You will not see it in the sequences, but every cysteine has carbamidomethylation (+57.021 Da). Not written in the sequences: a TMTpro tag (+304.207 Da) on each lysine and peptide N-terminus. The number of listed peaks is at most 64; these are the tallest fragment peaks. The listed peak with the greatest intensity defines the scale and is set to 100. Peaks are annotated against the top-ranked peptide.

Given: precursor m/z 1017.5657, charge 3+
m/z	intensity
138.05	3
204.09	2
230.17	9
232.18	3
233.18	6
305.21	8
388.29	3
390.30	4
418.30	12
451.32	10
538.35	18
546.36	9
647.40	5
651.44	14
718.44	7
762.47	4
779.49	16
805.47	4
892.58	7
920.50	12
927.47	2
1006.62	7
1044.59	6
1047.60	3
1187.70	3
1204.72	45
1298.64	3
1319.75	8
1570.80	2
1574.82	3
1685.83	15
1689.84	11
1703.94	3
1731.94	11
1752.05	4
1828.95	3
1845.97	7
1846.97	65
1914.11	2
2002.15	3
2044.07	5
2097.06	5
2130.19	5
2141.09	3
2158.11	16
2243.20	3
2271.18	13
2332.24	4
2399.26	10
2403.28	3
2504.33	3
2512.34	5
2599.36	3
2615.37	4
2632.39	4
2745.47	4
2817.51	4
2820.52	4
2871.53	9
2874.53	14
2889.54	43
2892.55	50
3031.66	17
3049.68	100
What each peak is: 451.32 = y(1) +K; 538.35 = y(2) +S; 651.44 = y(3) +L; 779.49 = y(4) +Q; 892.58 = y(5) +I; 1006.62 = y(6) +N; 1204.72 = y(8) +PT; 1319.75 = y(9) +D; 1752.05 = y(10) +K; 2002.15 = y(12) +SY; 418.30 = b(1) +L; 546.36 = b(2) +Q; 647.40 = b(3) +T; 718.44 = b(4) +A; 805.47 = b(5) +S; 920.50 = b(6) +D; 1731.94 = b(10); 1846.97 = b(11) +D; 762.47 = y(4)-NH3; 1187.70 = y(8)-NH3; 2615.37 = y(18)-H2O; 1828.95 = b(11)-H2O; 2141.09 = b(14)-H2O; 390.30 = a(1); 1703.94 = a(10); 305.21 = intact tag
Best hit: LQTASDESYKDPTNIQLSK (confidence 99%)
Chemical formula: C115[13C]21H223N27[15N]6O44 | Calculated mass: 3049.6753 Da | Cleavages seen: 16 of 18 | From protein: Spectrin alpha chain, non-erythrocytic 1 (Sptan1, A0A0G2JTH0) | Protein positions: 1551-1569 | Residues whose order the peaks leave open: S8-Y9, P12-T13

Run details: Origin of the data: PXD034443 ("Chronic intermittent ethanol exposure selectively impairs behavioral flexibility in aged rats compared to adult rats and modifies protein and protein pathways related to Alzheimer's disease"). The sample analysed here came from Rattus norvegicus. The sample: material: hippocampus; time: aged (70 weeks old at start); tmt mix: ethanol gavage and water gavage rats; fraction: 6. enzyme=trypsin. Note that the instrument was Q Exactive HF.